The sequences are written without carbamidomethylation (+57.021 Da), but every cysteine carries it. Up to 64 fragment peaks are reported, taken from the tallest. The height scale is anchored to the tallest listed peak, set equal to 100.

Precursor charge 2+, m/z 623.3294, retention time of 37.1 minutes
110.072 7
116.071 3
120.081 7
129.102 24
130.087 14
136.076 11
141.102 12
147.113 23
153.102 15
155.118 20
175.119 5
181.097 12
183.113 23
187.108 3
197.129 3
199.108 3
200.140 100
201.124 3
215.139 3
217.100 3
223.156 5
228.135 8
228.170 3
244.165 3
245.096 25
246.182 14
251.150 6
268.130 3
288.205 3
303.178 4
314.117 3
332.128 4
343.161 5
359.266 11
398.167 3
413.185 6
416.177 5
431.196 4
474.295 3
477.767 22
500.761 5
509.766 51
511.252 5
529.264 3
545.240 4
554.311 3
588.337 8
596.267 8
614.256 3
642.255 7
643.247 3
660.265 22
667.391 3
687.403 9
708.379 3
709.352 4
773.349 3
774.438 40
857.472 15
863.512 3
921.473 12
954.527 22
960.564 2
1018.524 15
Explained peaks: 147.11 y1 | 246.18 y2 | 359.27 y3 | 474.30 y4 | 588.34 y5 | 687.40 y6 | 774.44 y7 | 921.47 y8 | 1018.52 y9 | 509.77 y9^2 | 228.14 b2 | 129.10 y1-H2O | 130.09 y1-NH3 | 228.17 y2-H2O | 857.47 y8-CH4SO | 954.53 y9-CH4SO | 477.77 y9-CH4SO^2 | 500.76 y9-H2O^2 | 200.14 a2 | 187.11 internal-SV | 217.10 internal-PM[+15.9949]-CO | 245.10 internal-PM[+15.9949] | 314.12 internal-PM[+15.9949]S-H2O | 332.13 internal-PM[+15.9949]S | 343.16 internal-NDI | 416.18 internal-SVND | 431.20 internal-PM[+15.9949]SV | 545.24 internal-PM[+15.9949]SVN | 660.27 internal-PM[+15.9949]SVND
Call: NIPM[+15.9949]SVNDIVK, almost certain, 99%
Calculated monoisotopic mass: 1244.6435 Da; Explained intensity: 70%; Cleavages seen: 9 of 10; From protein: DnaJ homolog subfamily B member 4 (DNAJB4, Q9UDY4); Location: 276-286; Observed mass: 1244.644 Da; Order not shown by the fragments: N1-I2

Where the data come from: The material is from Homo sapiens. Peptides were generated by digestion with trypsin. Dissociation method: HCD.